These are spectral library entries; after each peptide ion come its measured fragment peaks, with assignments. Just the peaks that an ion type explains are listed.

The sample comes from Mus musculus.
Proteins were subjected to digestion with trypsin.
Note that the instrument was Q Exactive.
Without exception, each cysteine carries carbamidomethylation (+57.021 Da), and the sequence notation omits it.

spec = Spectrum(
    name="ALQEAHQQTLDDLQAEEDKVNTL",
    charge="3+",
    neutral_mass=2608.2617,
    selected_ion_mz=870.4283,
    msms=[(132.102,9,"y1"),(157.134,41,"a2"),(185.128,15,"b2"),(215.139,16,"y2-H2O"),(216.097,10,"int. NT"),(233.149,15,"y2"),(242.150,14,"int. LQ"),(244.129,13,"int. DK"),(258.108,14,"int. QE"),(313.186,15,"b3"),(344.144,17,"int. LDD"),(495.243,17,"b9-H2O++"),(621.813,15,"y11-NH3++"),(650.325,24,"b6"),(689.382,17,"y6"),(778.387,22,"b7"),(818.428,33,"y7"),(906.442,51,"b8"),(930.455,18,"y8-NH3"),(947.472,24,"y8"),(1000.496,40,"y9-H2O"),(1001.487,22,"y9-NH3"),(1007.491,17,"b9"),(1018.500,18,"y9"),(1129.544,18,"y10-NH3"),(1235.596,23,"b11"),(1350.631,100,"b12")]
)
Probability: 99%